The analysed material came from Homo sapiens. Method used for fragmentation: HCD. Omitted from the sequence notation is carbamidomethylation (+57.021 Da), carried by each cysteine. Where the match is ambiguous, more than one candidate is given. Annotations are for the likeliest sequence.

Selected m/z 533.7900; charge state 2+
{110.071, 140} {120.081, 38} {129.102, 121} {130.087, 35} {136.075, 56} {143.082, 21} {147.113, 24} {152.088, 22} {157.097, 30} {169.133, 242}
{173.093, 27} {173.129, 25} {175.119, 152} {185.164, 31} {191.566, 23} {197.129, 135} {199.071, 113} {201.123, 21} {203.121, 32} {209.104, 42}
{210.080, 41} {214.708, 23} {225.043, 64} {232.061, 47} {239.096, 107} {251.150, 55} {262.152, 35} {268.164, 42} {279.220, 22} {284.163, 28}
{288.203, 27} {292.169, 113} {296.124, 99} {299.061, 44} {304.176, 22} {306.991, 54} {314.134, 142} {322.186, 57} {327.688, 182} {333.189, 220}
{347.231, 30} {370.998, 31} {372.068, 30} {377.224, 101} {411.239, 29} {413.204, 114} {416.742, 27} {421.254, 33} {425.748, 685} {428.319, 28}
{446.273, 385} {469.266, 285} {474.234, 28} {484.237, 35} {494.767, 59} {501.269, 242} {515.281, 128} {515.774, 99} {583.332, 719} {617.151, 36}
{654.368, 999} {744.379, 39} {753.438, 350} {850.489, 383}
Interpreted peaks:
175.119,y_1 +R
262.152,y_2 +S
333.189,y_3 +A
446.273,y_4 +L
583.332,y_5 +H
292.169,y_5^2+
654.368,y_6 +A
327.688,y_6^2+
753.438,y_7 +V
377.224,y_7^2+
850.489,y_8 +P
425.748,y_8^2+
469.266,y_9^2+ +S
314.134,b_3 +(ac)-SSP
413.204,b_4 +V
484.237,b_5 +A
416.742,y_8-H2O^2+
199.071,b_2-H2O
296.124,b_3-H2O
169.133,int(PV-CO)
197.129,int(PV)
209.104,int(AH)
251.150,int(HL)
268.164,int(PVA)
284.163,int(SPV)
322.186,int(AHL)
421.254,int(VAHL)
110.071,immonium H
Top candidate: (ac)-SSPVAHLASR
Reliability: very likely
Close rivals: none close
Chemical formula: C45H75N15O15
Mass error: +8.2 ppm
Share of listed intensity explained: 77%
Cleavages seen: 9 of 9
Taxon: Homo sapiens
Precursor neutral mass: 1065.565 Da
Order not fixed by the main ion series: none